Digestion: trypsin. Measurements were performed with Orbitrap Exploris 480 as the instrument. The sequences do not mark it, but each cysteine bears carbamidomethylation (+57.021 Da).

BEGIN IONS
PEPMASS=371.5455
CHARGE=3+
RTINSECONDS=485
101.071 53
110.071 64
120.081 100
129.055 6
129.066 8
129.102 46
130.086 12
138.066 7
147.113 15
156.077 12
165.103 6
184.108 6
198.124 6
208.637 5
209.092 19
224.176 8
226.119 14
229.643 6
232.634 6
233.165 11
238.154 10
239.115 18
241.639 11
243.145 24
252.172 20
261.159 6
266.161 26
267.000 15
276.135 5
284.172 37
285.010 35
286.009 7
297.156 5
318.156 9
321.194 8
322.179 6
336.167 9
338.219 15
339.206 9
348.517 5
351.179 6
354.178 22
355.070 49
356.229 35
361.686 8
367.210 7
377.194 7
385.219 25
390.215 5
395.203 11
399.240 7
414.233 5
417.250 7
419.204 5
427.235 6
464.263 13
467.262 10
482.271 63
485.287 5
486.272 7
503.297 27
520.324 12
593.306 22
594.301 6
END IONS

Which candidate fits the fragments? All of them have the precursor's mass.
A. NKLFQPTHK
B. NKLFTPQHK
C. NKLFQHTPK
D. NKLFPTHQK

Candidate A, NKLFQPTHK.

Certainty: confident, 99%
Peaks accounted for:
  101.071 immonium Q
  110.071 immonium H
  120.081 immonium F
  129.102 y1-H2O
  130.086 y1-NH3
  147.113 y1
  184.108 y3-H2O^2
  226.119 b2-NH3
  232.634 y4-H2O^2
  233.165 int LF-CO
  239.115 int TH
  241.639 y4^2
  243.145 b2
  261.159 int LF
  266.161 y2-H2O
  276.135 int FQ
  284.172 y2
  297.156 y5-NH3^2
  318.156 int PTH-H2O
  336.167 int PTH
  338.219 b3-H2O
  339.206 b3-NH3
  356.229 b3
  367.210 y3-H2O
  385.219 y3
  427.235 y7-NH3^2
  464.263 y4-H2O
  482.271 y4
  485.287 b4-H2O
  486.272 b4-NH3
  503.297 b4
  593.306 y5-NH3